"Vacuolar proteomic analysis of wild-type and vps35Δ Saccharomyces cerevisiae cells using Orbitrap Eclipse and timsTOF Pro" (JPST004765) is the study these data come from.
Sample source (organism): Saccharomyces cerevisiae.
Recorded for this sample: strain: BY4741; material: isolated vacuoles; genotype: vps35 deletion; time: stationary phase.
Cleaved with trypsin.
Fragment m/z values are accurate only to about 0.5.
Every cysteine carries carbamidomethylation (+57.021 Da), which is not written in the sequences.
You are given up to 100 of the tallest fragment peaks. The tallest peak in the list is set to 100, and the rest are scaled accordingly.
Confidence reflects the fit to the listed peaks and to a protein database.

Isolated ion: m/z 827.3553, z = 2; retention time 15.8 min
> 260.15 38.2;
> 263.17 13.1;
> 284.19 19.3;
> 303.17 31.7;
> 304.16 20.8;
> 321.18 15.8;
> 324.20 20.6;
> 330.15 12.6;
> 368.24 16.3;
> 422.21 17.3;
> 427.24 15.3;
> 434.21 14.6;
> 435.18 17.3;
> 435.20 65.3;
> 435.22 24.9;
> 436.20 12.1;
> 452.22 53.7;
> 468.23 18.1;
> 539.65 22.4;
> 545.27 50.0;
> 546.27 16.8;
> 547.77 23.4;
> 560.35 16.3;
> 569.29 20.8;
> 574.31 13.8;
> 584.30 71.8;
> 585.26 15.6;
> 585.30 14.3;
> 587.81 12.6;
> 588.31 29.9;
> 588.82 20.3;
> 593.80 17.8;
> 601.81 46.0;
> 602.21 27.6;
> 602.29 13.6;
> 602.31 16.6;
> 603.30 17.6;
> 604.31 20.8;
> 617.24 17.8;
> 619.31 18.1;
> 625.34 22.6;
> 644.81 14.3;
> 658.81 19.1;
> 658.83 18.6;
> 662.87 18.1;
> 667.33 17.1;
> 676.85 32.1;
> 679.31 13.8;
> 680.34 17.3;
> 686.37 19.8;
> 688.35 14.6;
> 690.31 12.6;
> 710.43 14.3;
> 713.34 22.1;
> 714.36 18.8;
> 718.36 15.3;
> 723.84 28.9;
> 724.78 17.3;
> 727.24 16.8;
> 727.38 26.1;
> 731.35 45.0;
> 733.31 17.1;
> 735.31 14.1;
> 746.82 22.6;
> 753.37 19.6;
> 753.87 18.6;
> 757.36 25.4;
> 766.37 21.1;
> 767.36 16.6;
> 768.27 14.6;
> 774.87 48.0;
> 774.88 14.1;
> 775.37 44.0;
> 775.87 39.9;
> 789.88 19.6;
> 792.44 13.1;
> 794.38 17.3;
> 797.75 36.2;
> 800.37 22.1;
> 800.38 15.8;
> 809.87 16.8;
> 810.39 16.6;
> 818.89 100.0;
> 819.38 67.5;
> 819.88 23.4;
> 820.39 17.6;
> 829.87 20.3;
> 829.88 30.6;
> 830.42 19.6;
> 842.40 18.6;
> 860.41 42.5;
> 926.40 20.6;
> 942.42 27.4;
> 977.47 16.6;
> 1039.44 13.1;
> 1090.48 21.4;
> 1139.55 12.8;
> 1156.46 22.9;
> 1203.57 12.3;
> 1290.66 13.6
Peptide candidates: {"KDPNEEFNDIMQSS": "99%"}
Calculated monoisotopic mass: 1652.6988 Da | Error: -1.7 ppm | Share of listed intensity explained: 23% | Bond coverage: 9 of 13 | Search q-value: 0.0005 | Observed mass: 1652.696 Da
Annotated peaks: 321.18 y3, 324.20 b3-NH3, 427.24 a4, 434.21 y4-H2O, 435.22 y4-NH3, 452.22 y4, 545.27 b9^2, 584.30 b5, 585.26 b5 isotope, 601.81 b10^2, 680.34 y6, 713.34 b6, 731.35 b12^2, 774.87 b13^2, 794.38 y7, 842.40 b7-H2O, 860.41 b7